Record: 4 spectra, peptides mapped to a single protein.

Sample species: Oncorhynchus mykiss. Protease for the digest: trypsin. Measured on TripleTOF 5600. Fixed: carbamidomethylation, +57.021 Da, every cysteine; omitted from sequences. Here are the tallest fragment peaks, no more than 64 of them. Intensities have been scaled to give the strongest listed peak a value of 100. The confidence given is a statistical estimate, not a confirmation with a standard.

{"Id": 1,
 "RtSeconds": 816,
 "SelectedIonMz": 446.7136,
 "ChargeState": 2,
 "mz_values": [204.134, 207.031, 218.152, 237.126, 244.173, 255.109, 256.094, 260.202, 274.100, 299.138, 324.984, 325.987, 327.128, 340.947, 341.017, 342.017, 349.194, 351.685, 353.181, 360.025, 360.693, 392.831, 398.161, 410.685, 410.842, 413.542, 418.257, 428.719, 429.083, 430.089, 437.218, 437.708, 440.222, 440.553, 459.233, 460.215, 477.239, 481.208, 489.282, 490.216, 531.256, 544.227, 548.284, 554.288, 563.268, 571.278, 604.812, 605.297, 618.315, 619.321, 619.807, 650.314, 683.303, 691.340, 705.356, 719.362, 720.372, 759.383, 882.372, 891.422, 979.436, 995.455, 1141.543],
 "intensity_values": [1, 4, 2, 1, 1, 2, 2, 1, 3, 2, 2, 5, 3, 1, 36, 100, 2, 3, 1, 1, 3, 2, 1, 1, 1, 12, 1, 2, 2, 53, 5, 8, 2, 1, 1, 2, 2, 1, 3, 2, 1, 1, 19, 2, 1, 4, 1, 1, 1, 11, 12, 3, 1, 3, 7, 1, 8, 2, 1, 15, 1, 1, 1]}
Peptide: GDTAAQMAK
Confidence: very strong, 98%
Fragment matches: y5+ at 548.28 | y6+ at 619.32 | precursor-H2O++ at 437.71 | y7+ at 720.37 | b3+ at 274.10 | y7-H2O++ at 351.69 | y7++ at 360.69 | b4-H2O+ at 327.13 | y3+ at 349.19 | y4-NH3+ at 460.22 | b3-H2O+ at 256.09 | y2+ at 218.15 | b5-H2O+ at 398.16 | b6+ at 544.23 | y5-NH3+ at 531.26

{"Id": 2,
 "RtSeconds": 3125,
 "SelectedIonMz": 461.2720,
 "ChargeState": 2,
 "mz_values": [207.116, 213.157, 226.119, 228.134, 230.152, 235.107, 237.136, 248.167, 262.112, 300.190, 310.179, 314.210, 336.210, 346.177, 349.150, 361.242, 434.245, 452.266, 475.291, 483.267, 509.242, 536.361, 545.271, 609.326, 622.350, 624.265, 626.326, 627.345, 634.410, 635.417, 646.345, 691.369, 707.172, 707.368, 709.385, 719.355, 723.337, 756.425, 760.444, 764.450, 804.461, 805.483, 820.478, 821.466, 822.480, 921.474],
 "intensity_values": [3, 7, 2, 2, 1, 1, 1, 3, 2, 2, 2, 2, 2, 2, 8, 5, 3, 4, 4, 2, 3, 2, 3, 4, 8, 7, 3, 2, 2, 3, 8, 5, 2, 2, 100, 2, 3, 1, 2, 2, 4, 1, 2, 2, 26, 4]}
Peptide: VLSFNLTK
Confidence: very strong, 99%
Fragment matches: y6+ at 709.39 | y7+ at 822.48 | y5+ at 622.35 | internal SFN at 349.15 | b2+ at 213.16 | y3+ at 361.24 | y6-H2O+ at 691.37 | y4+ at 475.29 | precursor-H2O++ at 452.27 | y7-H2O+ at 804.46 | internal NL at 228.13 | b3+ at 300.19 | y2-H2O+ at 230.15 | internal SF at 235.11

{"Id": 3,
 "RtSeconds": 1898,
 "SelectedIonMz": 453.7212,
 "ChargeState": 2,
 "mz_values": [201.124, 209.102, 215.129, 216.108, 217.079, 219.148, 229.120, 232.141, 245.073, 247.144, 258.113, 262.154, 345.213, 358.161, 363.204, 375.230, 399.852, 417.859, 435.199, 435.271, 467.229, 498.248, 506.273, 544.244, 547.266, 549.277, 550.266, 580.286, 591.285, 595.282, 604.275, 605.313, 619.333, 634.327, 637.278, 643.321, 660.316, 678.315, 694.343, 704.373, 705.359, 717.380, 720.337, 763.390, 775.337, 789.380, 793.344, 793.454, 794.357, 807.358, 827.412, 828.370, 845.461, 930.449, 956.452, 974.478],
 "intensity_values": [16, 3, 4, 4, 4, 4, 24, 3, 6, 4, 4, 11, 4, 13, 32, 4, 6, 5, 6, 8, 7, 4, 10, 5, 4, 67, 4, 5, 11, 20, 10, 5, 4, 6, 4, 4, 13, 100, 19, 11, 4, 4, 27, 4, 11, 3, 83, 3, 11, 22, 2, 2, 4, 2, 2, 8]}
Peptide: LDEWTSR
Confidence: very strong, 98%
Fragment matches: y5+ at 678.32 | y6+ at 793.34 | y4+ at 549.28 | y3+ at 363.20 | b2+ at 229.12 | a2+ at 201.12 | b3+ at 358.16 | y5-H2O+ at 660.32 | y6-H2O+ at 775.34 | y2+ at 262.15 | b4+ at 544.24

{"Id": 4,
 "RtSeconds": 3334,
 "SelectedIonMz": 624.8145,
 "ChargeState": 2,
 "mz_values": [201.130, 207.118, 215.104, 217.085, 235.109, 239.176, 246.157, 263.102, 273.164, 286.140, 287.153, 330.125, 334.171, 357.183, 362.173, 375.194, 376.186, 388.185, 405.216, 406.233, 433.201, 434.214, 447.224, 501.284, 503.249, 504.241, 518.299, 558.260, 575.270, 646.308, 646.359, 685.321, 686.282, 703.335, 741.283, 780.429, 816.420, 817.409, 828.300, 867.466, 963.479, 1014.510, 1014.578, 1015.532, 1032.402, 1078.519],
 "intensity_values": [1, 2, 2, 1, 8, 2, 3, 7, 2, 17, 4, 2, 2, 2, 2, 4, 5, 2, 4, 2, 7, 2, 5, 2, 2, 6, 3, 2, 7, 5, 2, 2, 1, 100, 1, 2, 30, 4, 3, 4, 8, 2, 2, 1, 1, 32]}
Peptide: AVDFLGAAEEAR
Confidence: very strong, 99%
Fragment matches: y7+ at 703.34 | y10+ at 1078.52 | y8+ at 816.42 | b3+ at 286.14 | y9+ at 963.48 | internal DF-CO at 235.11 | y5+ at 575.27 | internal DF at 263.10 | b4+ at 433.20 | y4+ at 504.24 | y6+ at 646.31 | internal DFL at 376.19 | y3+ at 375.19 | y2+ at 246.16 | internal VD at 215.10 | y3-H2O+ at 357.18 | internal VDF at 362.17 | y7-H2O+ at 685.32 | y5-NH3+ at 558.26

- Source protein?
  Leukocyte elastase inhibitor (LOC110521753, A0A060W372).

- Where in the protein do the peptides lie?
  GDTAAQMAK (88-96), VLSFNLTK (97-104), AVDFLGAAEEAR (158-169), LDEWTSR (295-301).

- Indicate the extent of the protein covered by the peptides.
  They cover 36 of 420 residues (9%).